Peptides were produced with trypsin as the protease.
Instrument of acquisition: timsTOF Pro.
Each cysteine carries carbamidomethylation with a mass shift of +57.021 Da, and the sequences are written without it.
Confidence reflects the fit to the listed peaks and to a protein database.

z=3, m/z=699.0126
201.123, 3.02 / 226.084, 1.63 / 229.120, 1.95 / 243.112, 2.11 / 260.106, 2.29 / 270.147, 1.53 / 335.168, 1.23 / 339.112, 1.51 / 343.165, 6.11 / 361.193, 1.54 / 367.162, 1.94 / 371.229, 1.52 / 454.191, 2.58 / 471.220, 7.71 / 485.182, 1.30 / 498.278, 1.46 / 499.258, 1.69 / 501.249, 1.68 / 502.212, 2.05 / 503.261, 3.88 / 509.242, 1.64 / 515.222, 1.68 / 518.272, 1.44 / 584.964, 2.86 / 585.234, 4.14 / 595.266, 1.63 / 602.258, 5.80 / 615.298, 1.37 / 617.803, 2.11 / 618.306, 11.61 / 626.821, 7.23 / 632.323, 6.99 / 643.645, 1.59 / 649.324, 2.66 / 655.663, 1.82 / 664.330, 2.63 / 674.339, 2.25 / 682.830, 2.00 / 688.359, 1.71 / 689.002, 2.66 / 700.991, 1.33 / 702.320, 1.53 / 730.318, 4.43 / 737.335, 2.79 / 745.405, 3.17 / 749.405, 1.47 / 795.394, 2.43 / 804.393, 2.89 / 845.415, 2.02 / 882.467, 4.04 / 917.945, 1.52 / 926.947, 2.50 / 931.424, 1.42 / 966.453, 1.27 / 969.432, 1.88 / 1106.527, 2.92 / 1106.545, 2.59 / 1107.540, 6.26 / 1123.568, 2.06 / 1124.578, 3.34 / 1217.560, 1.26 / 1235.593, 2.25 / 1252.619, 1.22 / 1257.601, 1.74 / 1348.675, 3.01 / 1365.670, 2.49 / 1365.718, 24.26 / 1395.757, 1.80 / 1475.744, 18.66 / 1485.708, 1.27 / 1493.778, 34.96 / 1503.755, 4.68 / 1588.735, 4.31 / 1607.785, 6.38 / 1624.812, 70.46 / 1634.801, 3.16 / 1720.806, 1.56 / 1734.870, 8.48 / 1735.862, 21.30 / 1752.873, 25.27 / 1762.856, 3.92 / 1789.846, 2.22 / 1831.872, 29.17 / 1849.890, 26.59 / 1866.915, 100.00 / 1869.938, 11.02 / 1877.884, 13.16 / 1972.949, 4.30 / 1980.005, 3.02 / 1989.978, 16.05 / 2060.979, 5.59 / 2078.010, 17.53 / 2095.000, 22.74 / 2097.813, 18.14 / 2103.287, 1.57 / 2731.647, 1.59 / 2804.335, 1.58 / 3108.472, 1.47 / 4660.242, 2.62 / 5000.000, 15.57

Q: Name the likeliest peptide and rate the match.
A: DINQMQLQQNHLQDELK
Match confidence: 99%

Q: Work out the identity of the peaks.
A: 632.323 (y5); 745.405 (y6); 882.467 (y7); 1124.578 (y9); 1252.619 (y10); 626.821 (y10(2+)); 1365.718 (y11); 1493.778 (y12); 1624.812 (y13); 1752.873 (y14); 584.964 (y14(3+)); 1866.915 (y15); 1980.005 (y16); 229.120 (b2); 343.165 (b3); 471.220 (b4); 602.258 (b5); 730.318 (b6); 371.229 (y3-18); 615.298 (y5-17); 1106.545 (y9-18); 1107.540 (y9-17); 1235.593 (y10-17); 617.803 (y10-18(2+)); 618.306 (y10-17(2+)); 1348.675 (y11-17); 1475.744 (y12-18); 1607.785 (y13-17); 804.393 (y13-17(2+)); 1734.870 (y14-18); 1735.862 (y14-17); 1849.890 (y15-17); 454.191 (b4-17); 585.234 (b5-17); 966.453 (b16-17(2+)); 201.123 (a2); 702.320 (a6); 243.112 (int(NQ)); 260.106 (int(QM)); 501.249 (int(QMQL)); 502.212 (int(NQMQ))